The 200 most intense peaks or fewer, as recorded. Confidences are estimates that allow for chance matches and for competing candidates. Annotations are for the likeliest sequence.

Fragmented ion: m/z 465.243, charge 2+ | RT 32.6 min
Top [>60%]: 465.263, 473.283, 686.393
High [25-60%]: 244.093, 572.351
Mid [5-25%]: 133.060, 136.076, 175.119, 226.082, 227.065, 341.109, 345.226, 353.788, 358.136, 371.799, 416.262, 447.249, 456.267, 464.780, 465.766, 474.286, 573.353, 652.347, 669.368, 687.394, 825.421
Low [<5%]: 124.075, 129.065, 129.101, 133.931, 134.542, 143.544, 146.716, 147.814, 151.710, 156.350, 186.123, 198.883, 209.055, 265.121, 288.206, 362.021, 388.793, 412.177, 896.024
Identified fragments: 686.393 = y6, 244.093 = b2, 572.351 = y5, 687.394 = y6+i, 358.136 = b3, 175.119 = y1, 669.368 = y6-17, 227.065 = b2-17, 345.226 = y3, 573.353 = y5+i, 341.109 = b3-17, 226.082 = b2-18, 288.206 = y2
Best match: ENNNLGLR
Match probability: 98%
Modifications: none | Formula: C37H64N14O14 | Bond coverage: 5 of 7 | Measured neutral mass: 928.471 Da

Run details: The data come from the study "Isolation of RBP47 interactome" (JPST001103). Sample from Arabidopsis thaliana. The sample: material: leaf; extract: anti-GFP immunoprecipitate, on-bead tryptic digest. The digest was prepared with trypsin. Run on LTQ Orbitrap.